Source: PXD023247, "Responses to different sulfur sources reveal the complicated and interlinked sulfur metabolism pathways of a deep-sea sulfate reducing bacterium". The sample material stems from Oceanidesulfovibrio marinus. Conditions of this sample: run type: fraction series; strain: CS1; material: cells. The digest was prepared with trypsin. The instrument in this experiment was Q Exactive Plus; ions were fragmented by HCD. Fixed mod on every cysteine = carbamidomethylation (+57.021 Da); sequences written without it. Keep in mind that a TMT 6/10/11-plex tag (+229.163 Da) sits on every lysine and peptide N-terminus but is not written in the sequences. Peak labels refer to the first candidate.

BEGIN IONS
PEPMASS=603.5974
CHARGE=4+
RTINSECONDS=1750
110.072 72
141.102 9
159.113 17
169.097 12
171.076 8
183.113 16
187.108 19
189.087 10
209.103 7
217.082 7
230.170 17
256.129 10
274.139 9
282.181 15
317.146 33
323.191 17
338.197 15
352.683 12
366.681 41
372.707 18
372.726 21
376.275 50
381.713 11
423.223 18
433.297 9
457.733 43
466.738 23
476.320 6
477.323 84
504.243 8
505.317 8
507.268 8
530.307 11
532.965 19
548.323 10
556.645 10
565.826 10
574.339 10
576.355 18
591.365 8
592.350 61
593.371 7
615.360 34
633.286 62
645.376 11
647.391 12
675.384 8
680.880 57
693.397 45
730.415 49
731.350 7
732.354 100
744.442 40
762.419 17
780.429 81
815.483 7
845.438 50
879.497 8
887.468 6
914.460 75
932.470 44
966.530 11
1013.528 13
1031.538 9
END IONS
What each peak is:
y1 +K: 376.275
y2 +E: 505.317
y3 +A: 576.355
y4 +A: 647.391
y5 +P: 744.442
y5^2+: 372.726
y6 +A: 815.483
b5^2+: 530.307
b6^2+ +A: 565.826
b7^2+ +V: 615.360
b8^2+ +M: 680.880
b9^2+ +V: 730.415
b10^3+ +H: 532.965
b11^3+ +A: 556.645
Imm-H: 110.072
tag ion: 230.170
ID: EKEVDAVMVHAPAAEK, probability 99%
Mods: only the fixed ones
Elemental formula: C98[13C]12H182N23[15N]3O31S
Bonds covered: 11 of 15
From protein: ABC transporter substrate-binding protein (DQK91_15525, A0A6P1ZGX9)
Protein positions: 78-93
Taxon: Oceanidesulfovibrio marinus
Neutral mass: 2410.360 Da
Order not fixed by the main ion series: E1-D5